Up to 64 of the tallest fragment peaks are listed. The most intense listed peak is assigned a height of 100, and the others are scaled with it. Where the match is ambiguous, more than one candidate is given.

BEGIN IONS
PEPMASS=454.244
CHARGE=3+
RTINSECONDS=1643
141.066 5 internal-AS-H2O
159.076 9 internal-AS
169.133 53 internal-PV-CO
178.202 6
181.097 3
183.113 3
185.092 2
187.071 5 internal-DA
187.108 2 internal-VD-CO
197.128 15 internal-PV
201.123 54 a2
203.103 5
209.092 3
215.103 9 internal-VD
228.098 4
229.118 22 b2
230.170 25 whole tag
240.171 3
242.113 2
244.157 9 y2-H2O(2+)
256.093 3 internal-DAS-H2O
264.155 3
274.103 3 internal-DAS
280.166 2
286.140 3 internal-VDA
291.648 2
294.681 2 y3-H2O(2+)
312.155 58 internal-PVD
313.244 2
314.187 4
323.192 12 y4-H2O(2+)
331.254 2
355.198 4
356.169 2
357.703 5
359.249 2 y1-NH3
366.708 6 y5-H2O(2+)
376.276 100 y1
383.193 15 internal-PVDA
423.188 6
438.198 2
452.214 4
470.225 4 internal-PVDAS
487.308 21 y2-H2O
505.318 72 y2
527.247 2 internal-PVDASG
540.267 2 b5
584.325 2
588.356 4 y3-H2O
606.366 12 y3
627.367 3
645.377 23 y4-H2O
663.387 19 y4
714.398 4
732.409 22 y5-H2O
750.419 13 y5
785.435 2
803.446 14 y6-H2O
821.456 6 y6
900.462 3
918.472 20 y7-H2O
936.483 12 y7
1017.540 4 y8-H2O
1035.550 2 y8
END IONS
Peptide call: VEPVDASGTEK(tmt), probability 99%
Backbone bonds with an ion: 9 of 10 | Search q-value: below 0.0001 | From protein: 4-trimethylaminobutyraldehyde dehydrogenase (Aldh9a1, Q9JLJ2) | Stretches of unproven order: V1-E2

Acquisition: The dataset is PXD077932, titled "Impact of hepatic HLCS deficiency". Sample from Mus musculus. Conditions of this sample: run type: fraction series; material: liver; genotype: Hlcs floxed; time: 24 h fasted; tmt mix: eGFP-injected control and iCre-injected Hlcs liver knockout; fraction: 17. Protease: trypsin. MS2 spectra: HCD, acquired on Orbitrap Fusion Lumos.